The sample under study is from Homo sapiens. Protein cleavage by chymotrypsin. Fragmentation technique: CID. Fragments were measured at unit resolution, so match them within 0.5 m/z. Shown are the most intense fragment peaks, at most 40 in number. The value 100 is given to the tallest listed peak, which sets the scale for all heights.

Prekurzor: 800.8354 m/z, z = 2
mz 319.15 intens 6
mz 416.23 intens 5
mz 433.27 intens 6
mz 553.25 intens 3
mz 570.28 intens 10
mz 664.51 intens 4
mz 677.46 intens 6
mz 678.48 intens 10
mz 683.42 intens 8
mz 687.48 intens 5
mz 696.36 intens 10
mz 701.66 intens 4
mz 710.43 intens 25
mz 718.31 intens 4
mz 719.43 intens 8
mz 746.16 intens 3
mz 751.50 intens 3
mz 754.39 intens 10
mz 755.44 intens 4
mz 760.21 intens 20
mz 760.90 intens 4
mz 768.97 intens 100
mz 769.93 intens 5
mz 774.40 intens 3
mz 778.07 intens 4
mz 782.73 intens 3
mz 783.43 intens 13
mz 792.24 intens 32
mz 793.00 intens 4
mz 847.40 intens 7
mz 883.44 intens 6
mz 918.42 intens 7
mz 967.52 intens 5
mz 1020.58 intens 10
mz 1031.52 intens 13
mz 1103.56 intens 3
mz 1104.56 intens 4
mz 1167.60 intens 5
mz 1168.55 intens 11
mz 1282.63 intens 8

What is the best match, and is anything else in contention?
SC[Carbamidomethyl]SVM[Oxidation]HEALHNHY [0.99]

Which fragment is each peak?
  319.15 y2+
  433.27 y3+
  570.28 y4+
  677.46 y11++
  683.42 y5+
  710.43 b12++
  718.31 b6+
  754.39 y6+
  755.44 y6+ M+1
  792.24 prec-H2O++
  847.40 b7+
  883.44 y7+
  918.42 b8+
  1020.58 y8+
  1031.52 b9+
  1167.60 y9+
  1168.55 b10+
  1282.63 b11+

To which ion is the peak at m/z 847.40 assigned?
m/z 847.40 represents b7+, namely the first 7 residues (SCSVMHE), charge 1+.

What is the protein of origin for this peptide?
Immunoglobulin gamma-1 heavy chain (P0DOX5), residues 426 to 438 (other genes whose proteins hold it: 3).

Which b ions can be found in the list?
b6, b7, b8, b9, b10, b11 and b12.